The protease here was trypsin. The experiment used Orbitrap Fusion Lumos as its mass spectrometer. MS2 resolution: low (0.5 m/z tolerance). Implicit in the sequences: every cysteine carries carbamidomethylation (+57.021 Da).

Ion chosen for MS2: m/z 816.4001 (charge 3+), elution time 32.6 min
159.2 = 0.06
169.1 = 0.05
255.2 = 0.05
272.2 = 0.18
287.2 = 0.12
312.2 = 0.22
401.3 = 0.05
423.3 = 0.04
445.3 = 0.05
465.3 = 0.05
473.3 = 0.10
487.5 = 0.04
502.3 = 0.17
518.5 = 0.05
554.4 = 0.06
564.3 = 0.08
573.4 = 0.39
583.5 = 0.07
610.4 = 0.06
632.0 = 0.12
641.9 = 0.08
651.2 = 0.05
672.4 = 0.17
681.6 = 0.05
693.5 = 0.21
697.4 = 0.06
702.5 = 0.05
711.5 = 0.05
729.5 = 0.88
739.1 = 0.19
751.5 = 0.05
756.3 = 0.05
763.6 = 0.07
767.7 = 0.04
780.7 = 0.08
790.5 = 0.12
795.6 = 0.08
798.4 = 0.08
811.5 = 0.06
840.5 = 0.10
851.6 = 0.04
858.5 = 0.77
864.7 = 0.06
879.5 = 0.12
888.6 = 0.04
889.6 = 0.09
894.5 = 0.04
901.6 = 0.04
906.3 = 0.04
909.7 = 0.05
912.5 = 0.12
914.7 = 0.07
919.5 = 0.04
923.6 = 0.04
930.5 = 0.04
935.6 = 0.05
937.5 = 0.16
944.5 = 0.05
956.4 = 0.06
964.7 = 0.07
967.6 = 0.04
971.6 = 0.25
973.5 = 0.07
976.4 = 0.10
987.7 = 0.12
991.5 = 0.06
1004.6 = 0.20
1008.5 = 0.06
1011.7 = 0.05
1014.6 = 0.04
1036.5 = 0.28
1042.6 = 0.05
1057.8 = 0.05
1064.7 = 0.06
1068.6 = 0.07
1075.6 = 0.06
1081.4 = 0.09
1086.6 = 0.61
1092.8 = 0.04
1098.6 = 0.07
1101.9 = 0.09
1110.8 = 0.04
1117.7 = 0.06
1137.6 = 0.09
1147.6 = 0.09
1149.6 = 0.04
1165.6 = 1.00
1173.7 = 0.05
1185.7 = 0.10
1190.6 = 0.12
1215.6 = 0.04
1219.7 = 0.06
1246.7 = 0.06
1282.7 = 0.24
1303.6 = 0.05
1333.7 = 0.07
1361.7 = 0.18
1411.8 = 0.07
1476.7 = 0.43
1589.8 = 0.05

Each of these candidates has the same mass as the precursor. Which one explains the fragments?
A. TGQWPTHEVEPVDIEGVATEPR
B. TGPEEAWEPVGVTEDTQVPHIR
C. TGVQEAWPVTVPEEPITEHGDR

TGQWPTHEVEPVDIEGVATEPR (A). Tally of matched b and y ions: 34 for A, 3 for B and 2 for C.

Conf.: 99%
Interpreted peaks: 272.2 y2, 401.3 y3, 502.3 y4, 573.4 y5, 672.4 y6, 729.5 y7, 858.5 y8, 971.6 y9, 1086.6 y10, 1185.7 y11, 1282.7 y12, 641.9 y12++, 1411.8 y13, 1081.4 y19++, 1173.7 y21++, 287.2 b3, 473.3 b4, 937.5 b8, 1036.5 b9, 1165.6 b10, 583.5 b10++, 632.0 b11++, 1361.7 b12, 681.6 b12++, 1476.7 b13, 739.1 b13++, 1589.8 b14, 795.6 b14++, 888.6 b16++, 973.5 b18++, 255.2 y2-NH3, 711.5 y7-H2O, 840.5 y8-H2O, 1068.6 y10-H2O, 790.5 b7-H2O, 919.5 b8-H2O, 1147.6 b10-H2O, 879.5 b16-H2O++, 445.3 a4, 1008.5 a9